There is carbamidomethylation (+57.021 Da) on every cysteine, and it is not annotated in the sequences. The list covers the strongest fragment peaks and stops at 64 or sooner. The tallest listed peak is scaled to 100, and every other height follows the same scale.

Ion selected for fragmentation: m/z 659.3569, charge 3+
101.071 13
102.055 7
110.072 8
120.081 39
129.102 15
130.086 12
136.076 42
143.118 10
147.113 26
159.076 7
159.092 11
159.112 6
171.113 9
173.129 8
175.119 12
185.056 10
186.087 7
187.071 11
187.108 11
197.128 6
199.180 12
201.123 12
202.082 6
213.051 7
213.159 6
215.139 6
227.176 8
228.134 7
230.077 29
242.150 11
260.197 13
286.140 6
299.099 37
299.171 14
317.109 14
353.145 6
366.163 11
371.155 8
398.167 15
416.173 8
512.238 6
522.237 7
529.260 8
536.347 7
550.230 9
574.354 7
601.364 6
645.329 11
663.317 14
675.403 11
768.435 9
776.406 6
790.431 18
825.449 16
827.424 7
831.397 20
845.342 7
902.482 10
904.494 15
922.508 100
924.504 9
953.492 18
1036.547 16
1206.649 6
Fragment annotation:
- y1 +K, 147.113
- y2 +I, 260.197
- y4 +YI, 536.347
- y6 +TM, 768.435
- y7 +G, 825.449
- y8 +P, 922.508
- y9 +N, 1036.547
- y11 +GL, 1206.649
- b2 +DN, 230.077
- b3 +S, 317.109
- b4 +V, 416.173
- b5 +L, 529.260
- b8 +LQG, 827.424
- y1-18, 129.102
- y1-17, 130.086
- y8-18, 904.494
- b2-17, 213.051
- b3-18, 299.099
- b4-18, 398.167
- b5-17, 512.238
- a2, 202.082
- GL-28 internal, 143.118
- GT internal, 159.076
- SV-28 internal, 159.112
- GL internal, 171.113
- QG internal, 186.087
- SV internal, 187.108
- LL-28 internal, 199.180
- VL internal, 213.159
- LL internal, 227.176
- LN internal, 228.134
- LQ internal, 242.150
- LQG internal, 299.171
- PGTMY internal, 550.230
- PGTMYI internal, 663.317
- imm(Q), 101.071
- imm(Y), 136.076
Call: DNSVLLQGLNPGTMYIIK
Match probability: 99%
Precursor error: +2.0 ppm; Bonds covered: 13 of 17; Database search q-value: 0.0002; Order taken from the database: D1-N2, L6-Q7, T13-M14, Y15-I16

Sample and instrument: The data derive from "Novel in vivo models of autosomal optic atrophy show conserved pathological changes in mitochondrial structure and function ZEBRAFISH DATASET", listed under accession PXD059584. Sample source (organism): Danio rerio. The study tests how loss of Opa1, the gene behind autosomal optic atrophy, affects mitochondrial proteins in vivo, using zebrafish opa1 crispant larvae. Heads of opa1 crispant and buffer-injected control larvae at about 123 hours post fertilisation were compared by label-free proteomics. Recorded for this sample: material: larval heads. Digest: trypsin. Data acquired on Q Exactive. Fragment peaks have been charge-reduced to 1+ wherever their charge could be determined.